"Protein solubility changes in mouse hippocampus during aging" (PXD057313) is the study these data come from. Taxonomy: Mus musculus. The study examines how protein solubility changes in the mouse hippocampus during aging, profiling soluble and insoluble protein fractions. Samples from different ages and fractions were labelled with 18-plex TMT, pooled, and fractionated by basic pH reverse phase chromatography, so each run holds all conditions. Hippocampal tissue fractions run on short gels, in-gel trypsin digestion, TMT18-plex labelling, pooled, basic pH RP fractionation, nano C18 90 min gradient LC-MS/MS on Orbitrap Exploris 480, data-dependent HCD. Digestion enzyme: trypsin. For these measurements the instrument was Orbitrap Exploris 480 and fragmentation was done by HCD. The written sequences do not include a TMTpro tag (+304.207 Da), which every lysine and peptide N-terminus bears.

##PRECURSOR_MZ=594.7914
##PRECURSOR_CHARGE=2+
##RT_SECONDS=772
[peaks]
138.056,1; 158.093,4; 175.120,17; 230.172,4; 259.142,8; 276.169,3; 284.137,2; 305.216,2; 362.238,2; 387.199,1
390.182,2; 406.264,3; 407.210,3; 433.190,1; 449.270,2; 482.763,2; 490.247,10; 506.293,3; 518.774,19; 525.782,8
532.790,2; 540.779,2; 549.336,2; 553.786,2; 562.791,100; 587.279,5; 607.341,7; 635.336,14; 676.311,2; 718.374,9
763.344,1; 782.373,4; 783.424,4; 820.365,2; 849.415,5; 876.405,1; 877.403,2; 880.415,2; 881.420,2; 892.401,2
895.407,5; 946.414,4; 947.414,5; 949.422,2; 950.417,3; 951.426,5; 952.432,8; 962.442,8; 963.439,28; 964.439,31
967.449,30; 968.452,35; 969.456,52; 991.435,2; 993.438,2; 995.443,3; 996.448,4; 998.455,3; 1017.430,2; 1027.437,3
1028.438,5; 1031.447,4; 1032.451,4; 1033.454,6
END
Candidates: {"GSGEM[Oxidation]MTR": "probable"}
Cleavages seen: 7 of 7; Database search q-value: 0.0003
Fragment assignments:
175.120,y(1)
276.169,y(2)
407.210,y(3)
362.238,b(1)
449.270,b(2)
506.293,b(3)
635.336,b(4)
782.373,b(5)
158.093,y(1)-NH3
259.142,y(2)-NH3
390.182,y(3)-NH3
490.247,y(4)-CH4SO
676.311,y(6)-CH4SO
763.344,y(7)-CH4SO
718.374,b(5)-CH4SO
849.415,b(6)-CH4SO
895.407,b(6)-H2O
996.448,b(7)-H2O
607.341,a(4)
562.791,p-CH4SO²⁺
305.216,cleaved tag